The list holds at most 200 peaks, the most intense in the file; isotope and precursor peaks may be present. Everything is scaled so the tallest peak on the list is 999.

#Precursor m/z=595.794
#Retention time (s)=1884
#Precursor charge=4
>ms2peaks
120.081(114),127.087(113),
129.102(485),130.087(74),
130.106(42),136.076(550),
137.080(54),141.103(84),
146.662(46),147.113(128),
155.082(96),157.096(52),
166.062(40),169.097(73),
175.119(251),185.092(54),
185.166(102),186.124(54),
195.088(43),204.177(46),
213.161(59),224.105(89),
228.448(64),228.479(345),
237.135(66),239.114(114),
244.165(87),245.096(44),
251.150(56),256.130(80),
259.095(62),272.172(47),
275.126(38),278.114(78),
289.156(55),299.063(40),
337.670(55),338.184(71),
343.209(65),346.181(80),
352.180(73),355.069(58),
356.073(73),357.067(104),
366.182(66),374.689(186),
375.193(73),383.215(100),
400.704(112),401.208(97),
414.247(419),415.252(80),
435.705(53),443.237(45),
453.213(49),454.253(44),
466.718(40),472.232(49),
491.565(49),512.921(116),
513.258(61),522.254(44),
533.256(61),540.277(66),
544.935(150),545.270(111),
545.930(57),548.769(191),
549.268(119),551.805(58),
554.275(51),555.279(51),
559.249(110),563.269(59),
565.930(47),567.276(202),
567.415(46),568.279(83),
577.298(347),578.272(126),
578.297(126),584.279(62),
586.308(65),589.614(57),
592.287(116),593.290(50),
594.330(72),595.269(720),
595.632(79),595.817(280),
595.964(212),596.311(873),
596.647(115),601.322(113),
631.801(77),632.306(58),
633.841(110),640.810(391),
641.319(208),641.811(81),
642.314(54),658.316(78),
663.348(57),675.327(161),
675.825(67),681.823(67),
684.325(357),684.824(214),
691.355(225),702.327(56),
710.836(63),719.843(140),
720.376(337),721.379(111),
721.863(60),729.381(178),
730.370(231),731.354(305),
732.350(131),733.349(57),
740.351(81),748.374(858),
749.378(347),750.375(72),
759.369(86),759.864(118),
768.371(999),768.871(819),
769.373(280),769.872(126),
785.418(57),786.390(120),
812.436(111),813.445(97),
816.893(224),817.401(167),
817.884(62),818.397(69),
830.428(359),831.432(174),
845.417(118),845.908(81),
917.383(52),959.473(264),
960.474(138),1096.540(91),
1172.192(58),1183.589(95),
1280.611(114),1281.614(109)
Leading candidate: RSVAYNGPPASPSHETGAFAHAR
Probability correct: 0.99
Elemental formula: C103H154N34O32; Bond coverage: 18 of 22; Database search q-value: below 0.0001; Source protein: Serine/threonine-protein kinase MARK1 (MARK1, Q9P0L2); Location: 623-645; Observed mass: 2379.147 Da
Peak labels: 120.08 -> F immonium; 127.09 -> GP-CO internal; 136.08 -> Y immonium; 137.08 -> Y immonium 13C; 141.10 -> PA-CO internal; 155.08 -> GP internal; 157.10 -> SP-CO internal; 169.10 -> PA internal; 175.12 -> y1; 185.09 -> SP internal; 256.13 -> PAS internal; 278.11 -> YN internal; 289.16 -> b5(2+); 337.67 -> b6-NH3(2+); 343.21 -> b3; 346.18 -> b6(2+); 366.18 -> y10(3+); 374.69 -> b7(2+); 375.19 -> b7(2+) 13C; 383.22 -> y3; 414.25 -> b4; 415.25 -> b4 13C; 454.25 -> y4; 544.94 -> y16(3+); 545.27 -> y16(3+) 13C; 548.77 -> y10(2+); 549.27 -> y10(2+) 13C; 592.29 -> y11(2+); 601.32 -> y5; 631.80 -> y12-H2O(2+); 632.31 -> y12-H2O(2+) 13C; 640.81 -> y12(2+); 675.33 -> y13-H2O(2+); 675.83 -> y13-H2O(2+) 13C; 684.33 -> y13(2+); 684.82 -> y13(2+) 13C; 691.36 -> b6; 710.84 -> y14-H2O(2+); 719.84 -> y14(2+); 720.38 -> a7; 721.38 -> a7 13C; 729.38 -> y7; 730.37 -> b7-H2O; 731.35 -> b7-NH3; 732.35 -> b7-NH3 13C; 733.35 -> b7-NH3 13C2; 748.37 -> b7; 749.38 -> b7 13C; 750.38 -> b7 13C2; 759.37 -> y15-H2O(2+); 759.86 -> y15-NH3(2+); 768.37 -> y15(2+); 768.87 -> y15(2+) 13C; 769.37 -> y15(2+) 13C2; 769.87 -> y15(2+) 13C3; 816.89 -> y16(2+); 817.40 -> y16(2+) 13C; 817.88 -> b16-NH3(2+); 830.43 -> y8; 831.43 -> y8 13C; 845.42 -> b8; 845.91 -> b17-H2O(2+); 959.47 -> y9; 960.47 -> y9 13C; 1096.54 -> y10; 1280.61 -> y12; 1281.61 -> y12 13C

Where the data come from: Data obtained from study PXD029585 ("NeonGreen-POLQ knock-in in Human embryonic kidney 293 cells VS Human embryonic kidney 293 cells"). Organism of origin: Homo sapiens. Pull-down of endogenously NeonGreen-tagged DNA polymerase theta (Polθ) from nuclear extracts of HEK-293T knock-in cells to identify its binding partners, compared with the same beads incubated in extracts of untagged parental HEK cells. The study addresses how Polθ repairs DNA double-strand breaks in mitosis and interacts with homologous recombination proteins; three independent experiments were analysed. Sample details: strain: HEK-293T; material: nuclear extract; extract: mNeonGreen-Trap immunoprecipitation. Proteolysis was carried out with trypsin. The spectra come from Orbitrap Exploris 480, and fragmentation was by HCD.